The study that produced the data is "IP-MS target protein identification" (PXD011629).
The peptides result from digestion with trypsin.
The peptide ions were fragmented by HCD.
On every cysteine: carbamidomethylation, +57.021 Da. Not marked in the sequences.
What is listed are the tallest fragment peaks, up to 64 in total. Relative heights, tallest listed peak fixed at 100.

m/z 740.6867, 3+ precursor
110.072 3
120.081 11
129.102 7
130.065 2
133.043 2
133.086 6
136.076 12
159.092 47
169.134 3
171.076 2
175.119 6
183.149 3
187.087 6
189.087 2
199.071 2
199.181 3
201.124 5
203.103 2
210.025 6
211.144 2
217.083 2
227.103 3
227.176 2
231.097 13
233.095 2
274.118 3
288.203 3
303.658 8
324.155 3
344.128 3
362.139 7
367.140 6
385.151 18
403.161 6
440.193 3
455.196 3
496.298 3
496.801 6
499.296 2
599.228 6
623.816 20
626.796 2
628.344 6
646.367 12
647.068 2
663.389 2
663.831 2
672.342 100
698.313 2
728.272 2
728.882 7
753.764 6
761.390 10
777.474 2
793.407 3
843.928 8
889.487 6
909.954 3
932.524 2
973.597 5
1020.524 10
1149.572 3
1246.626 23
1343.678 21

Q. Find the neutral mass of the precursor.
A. M = (m/z − 1.00728) × 3 = 2219.038 Da.

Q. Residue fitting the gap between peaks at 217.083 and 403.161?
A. A gap of 186.078 fits tryptophan (W), residue mass 186.079.

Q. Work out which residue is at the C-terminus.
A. R, arginine.

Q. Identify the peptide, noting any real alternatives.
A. ESWMTELPPEMKDFGLGPR
Probability: 99%

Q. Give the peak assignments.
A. 672.342 y12^2+ | 159.092 imm W | 1246.626 y11 | 1343.678 y12 | 623.816 y11^2+ | 385.151 b3-H2O | 231.097 internal TE | 646.367 y6 | 120.081 imm F | 1020.524 y9 | 761.390 y7 | 843.928 y15^2+ | 728.882 y13^2+ | 362.139 internal MTE | 175.119 y1 | 403.161 b3 | 889.487 y8 | 183.149 internal LP-CO | 324.155 internal PPE | 1149.572 y10 | 227.103 internal PE | 274.118 internal SW | 344.128 internal MTE-H2O | 455.196 internal PPEM | 793.407 y14^2+ | 233.095 internal MT | 698.313 internal PPEMKD | 189.087 a2 | 199.071 b2-H2O | 217.083 b2 | 211.144 internal LP | 499.296 y5 | 203.103 internal TE-CO | 663.831 y12-NH3^2+

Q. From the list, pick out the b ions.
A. b2 and b3.